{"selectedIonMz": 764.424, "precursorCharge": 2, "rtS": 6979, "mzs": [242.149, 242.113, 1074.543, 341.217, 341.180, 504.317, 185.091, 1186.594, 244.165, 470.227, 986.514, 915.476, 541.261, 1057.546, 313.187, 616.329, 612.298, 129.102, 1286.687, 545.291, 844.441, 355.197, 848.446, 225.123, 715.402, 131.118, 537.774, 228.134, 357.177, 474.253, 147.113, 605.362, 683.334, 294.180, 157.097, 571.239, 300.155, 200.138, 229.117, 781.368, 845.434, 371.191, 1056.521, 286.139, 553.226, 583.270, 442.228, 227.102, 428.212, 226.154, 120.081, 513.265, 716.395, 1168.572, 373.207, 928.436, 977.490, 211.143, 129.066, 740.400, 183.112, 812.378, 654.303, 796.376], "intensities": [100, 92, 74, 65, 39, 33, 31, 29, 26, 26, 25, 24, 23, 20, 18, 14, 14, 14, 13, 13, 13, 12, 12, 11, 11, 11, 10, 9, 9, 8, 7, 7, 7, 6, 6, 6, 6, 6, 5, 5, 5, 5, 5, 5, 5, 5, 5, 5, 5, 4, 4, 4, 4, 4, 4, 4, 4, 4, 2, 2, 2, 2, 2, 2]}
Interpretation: IQVLPEGGETPIFK
P(correct): 99%
Other candidates: none found
Monoisotopic mass: 1526.8344 Da
Share of listed intensity explained: 39%
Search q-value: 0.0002
Protein match: Scinderin (Scin, Q60604)
Residues: 328-341
Species: Mus musculus
Ion assignments: 242.15 b2; 1074.54 y10; 341.22 b3; 504.32 y4; 129.10 y1-H2O; 1286.69 y12; 848.45 y8; 225.12 b2-NH3; 537.77 y10++; 147.11 y1; 605.36 y5; 294.18 y2; 1056.52 y10-H2O; 120.08 immonium F; 716.40 y6-H2O; 977.49 y9

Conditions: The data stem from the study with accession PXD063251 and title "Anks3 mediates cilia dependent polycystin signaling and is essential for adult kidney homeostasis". The sample analysed here came from Mus musculus. Experimental condition: strain: Pkd1 flox/flox; Pax8rtTA; TetOCre; material: primary kidney cell culture; extract: anti-Anks3 immunoprecipitate, 75 kDa gel band. Protease used: trypsin. The spectra were recorded on Q Exactive Plus.